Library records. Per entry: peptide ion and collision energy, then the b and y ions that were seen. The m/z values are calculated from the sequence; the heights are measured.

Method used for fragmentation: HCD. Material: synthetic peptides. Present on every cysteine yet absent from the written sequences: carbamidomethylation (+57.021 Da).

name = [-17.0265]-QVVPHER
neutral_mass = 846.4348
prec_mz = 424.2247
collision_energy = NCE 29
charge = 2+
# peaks
175.119,4 y1
211.108,2 b2
269.640,100 y4^2
304.162,7 y2
310.176,3 b3
319.174,5 y5^2
441.220,16 y3
538.273,76 y4
544.288,1 b5
637.342,3 y5
//

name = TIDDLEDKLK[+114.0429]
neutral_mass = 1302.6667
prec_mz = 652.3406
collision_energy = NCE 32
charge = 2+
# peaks
215.139,49 b2
261.156,29 y1
330.166,15 b3
374.240,19 y2
430.248,3 y6^2
445.193,22 b4
502.335,23 y3
558.277,2 b5
601.817,1 y9^2
617.362,39 y4
687.320,1 b6
746.404,45 y5
802.346,1 b7
859.488,26 y6
974.515,25 y7
1089.542,100 y8
//

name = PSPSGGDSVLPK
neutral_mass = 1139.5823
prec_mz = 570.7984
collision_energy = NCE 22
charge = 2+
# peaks
185.092,19 b2
244.166,7 y2
369.177,1 b4
478.756,100 y10^2
522.272,10 y11^2
543.350,2 y5
598.247,2 b7
715.398,1 y7
772.420,3 y8
859.452,3 y9
897.431,4 b10
956.505,25 y10
1043.537,3 y11
//

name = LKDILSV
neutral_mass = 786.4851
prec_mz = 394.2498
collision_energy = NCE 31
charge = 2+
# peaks
118.086,45 y1
205.118,57 y2
242.186,4 b2
318.202,6 y3
357.213,100 b3
431.286,4 y4
470.297,82 b4
583.381,10 b5
670.413,7 b6
674.408,47 y6
//

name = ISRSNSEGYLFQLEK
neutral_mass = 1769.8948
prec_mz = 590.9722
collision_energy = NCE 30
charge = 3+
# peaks
147.113,17 y1
201.123,3 b2
276.155,9 y2
323.169,2 b6^2
332.687,10 y5^2
357.224,2 b3
387.691,3 b7^2
389.239,32 y3
416.201,8 b8^2
497.733,5 b9^2
517.298,25 y4
558.299,17 b5
645.331,21 b6
664.366,100 y5
748.381,15 b13^2
774.374,29 b7
777.451,71 y6
785.897,2 y13^2
812.902,2 b14^2
829.413,22 y14^2
831.396,65 b8
940.514,15 y7
994.459,47 b9
997.535,41 y8
1107.543,10 b10
1126.578,2 y9
//

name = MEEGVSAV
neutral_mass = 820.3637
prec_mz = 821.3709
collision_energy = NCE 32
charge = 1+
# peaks
118.086,4 y1
189.123,7 y2
261.090,100 b2
276.155,16 y3
390.133,39 b3
447.154,75 b4
546.223,15 b5
633.255,7 b6
704.292,5 b7
//

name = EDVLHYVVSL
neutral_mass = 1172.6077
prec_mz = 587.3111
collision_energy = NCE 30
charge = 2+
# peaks
110.071,4 Imm-H
132.102,35 y1
219.134,100 y2
245.077,5 b2
318.202,4 y3
344.145,4 b3
379.179,3 b6^2
428.714,4 b7^2
478.248,1 b8^2
521.764,2 b9^2
594.288,19 b5
757.352,31 b6
856.420,49 b7
955.488,36 b8
1042.520,4 b9
//

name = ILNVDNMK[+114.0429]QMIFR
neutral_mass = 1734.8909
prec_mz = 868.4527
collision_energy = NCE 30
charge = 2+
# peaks
175.119,36 y1
227.175,39 b2
322.187,60 y2
341.218,91 b3
435.271,27 y3
534.278,12 y7^2
566.312,23 y4
694.370,64 y5
755.369,41 y11^2
811.911,32 y12^2
936.508,47 y6
1067.549,28 y7
1181.592,51 y8
1296.619,100 y9
1395.687,21 y10
1509.730,24 y11
//

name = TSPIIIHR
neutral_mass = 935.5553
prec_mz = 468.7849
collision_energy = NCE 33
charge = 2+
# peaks
175.119,26 y1
189.087,12 b2
269.677,1 y4^2
312.178,10 y2
326.219,3 y5^2
374.745,48 y6^2
399.224,1 b4
418.261,4 y7^2
425.262,35 y3
538.346,100 y4
651.430,36 y5
748.483,59 y6
835.515,1 y7
//

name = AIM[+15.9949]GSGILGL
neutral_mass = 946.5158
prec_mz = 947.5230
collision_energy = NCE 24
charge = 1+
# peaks
302.207,2 y3
332.164,5 b3
389.185,2 b4
472.313,3 y5
476.217,9 b5
533.239,22 b6
559.345,3 y6
616.366,15 y7
646.323,100 b7
759.407,97 b8
763.402,18 y8
816.428,26 b9
//

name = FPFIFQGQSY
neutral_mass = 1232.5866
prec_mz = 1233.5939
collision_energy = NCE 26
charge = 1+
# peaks
245.128,17 b2
269.113,3 y2
392.197,31 b3
397.172,4 y3
454.193,7 y4
505.281,54 b4
582.252,31 y5
652.349,43 b5
729.320,61 y6
780.408,100 b6
837.429,36 b7
842.404,18 y7
965.488,79 b8
989.473,6 y8
1052.520,43 b9
1086.526,17 y9
//

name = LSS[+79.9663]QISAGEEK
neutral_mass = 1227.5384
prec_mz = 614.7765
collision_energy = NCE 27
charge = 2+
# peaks
147.113,5 y1
201.123,17 b2
276.155,12 y2
368.122,4 b3
405.198,2 y3
462.219,19 y4
496.180,6 b4
533.257,16 y5
558.234,3 y10^2
609.264,3 b5
620.289,100 y6
733.373,47 y7
861.431,14 y8
1028.430,19 y9
1115.462,13 y10
//

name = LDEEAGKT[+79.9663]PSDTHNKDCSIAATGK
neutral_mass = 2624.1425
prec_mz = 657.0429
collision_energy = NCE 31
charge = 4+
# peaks
147.113,31 y1
204.134,38 y2
229.118,100 b2
305.182,30 y3
358.161,32 b3
376.219,27 y4
447.256,38 y5
468.230,23 y13^3
487.203,10 b4
525.766,9 y10^2
560.340,8 y6
567.934,49 y16^3
582.788,18 y11^2
651.317,36 y12^2
689.977,36 y19^3
701.841,76 y13^2
713.656,62 y20^3
756.670,23 y21^3
799.684,44 y22^3
802.870,17 y15^2
807.403,23 y8
838.027,55 y23^3
851.397,95 y16^2
922.430,30 y9
941.904,12 y17^2
1050.525,14 y10
1164.568,12 y11
//